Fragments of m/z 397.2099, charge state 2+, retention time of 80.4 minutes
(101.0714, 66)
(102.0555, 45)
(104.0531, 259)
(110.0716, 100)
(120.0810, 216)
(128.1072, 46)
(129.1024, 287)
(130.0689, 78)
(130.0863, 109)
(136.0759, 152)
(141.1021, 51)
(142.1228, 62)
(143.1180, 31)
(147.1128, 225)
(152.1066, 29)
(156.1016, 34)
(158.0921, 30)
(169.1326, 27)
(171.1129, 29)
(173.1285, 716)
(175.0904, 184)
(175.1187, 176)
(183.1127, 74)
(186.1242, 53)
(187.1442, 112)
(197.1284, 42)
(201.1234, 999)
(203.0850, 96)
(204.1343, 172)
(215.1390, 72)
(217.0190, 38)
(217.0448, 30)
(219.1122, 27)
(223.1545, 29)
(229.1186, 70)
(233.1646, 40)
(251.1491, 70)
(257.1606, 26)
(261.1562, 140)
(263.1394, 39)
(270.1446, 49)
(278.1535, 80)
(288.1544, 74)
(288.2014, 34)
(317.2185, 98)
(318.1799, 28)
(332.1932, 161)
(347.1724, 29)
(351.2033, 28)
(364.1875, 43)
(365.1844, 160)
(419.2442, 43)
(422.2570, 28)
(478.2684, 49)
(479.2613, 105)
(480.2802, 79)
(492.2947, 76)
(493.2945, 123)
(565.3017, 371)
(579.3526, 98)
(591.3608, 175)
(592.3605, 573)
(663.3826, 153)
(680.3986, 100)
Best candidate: DLSLSMK, 99%
Formula: C33H60N8O12S | Calculated monoisotopic mass: 792.4051 Da | Intensity explained: 35% | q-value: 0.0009 | Order not shown by the fragments: D1-L2
Fragment matches: M immonium 104.05, y1-H2O 129.10, y1-NH3 130.09, y1 147.11, a2 201.12, b2 229.12, y2 278.15, a3 288.15, y3-H2O 347.17, y3 365.18, y4 478.27, y5 565.30
Another precursor seems to contribute: MALFAGGK [z=2] - b2 203.09, y2 204.13, y3 261.16, y4 332.19, y5 479.26, y7 663.38

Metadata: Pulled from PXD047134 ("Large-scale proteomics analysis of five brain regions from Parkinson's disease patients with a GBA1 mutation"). The sample was obtained from Homo sapiens. The sample: material: brain tissue; clinical group: idiopathic Parkinson's disease. The enzyme used for digestion was trypsin. For these measurements the instrument was Q Exactive HF and fragmentation was done by HCD.